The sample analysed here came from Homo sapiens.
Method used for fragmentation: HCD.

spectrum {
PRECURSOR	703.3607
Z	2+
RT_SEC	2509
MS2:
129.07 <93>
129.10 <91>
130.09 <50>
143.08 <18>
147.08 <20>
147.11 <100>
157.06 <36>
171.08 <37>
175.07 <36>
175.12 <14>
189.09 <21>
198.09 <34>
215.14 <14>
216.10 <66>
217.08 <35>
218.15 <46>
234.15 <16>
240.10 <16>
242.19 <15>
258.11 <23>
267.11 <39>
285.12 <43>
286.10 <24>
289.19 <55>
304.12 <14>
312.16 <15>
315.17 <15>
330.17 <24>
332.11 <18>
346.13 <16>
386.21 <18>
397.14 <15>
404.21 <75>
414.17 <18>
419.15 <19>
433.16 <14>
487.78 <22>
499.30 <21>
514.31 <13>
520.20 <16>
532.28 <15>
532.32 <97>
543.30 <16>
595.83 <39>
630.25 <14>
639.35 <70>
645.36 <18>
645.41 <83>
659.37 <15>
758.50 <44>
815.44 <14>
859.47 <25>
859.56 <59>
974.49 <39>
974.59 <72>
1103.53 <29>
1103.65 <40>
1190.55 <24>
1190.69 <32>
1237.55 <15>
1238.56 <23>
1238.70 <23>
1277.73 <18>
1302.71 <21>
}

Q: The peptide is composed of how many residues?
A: A total of 14 residues.

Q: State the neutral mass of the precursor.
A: Result 1404.707 Da; calc: (m/z − 1.00728) × 2.

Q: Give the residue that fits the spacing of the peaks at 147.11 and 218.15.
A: Spacing 71.04 -> alanine (A), residue mass 71.04.

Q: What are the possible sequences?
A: GASSEDTLLKDAAK [almost certain, 99%]

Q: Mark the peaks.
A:
147.11 y1+
218.15 y2+
289.19 y3+
404.21 y4+
487.78 y9++
129.07 b2+
216.10 b3+
129.10 y1-H2O+
130.09 y1-NH3+
386.21 y4-H2O+
198.09 b3-H2O+
285.12 b4-H2O+
258.11 int DAA
286.10 int SSE-H2O
304.12 int SSE
312.16 int DTL-H2O
315.17 int KDA
330.17 int DTL
332.11 int SED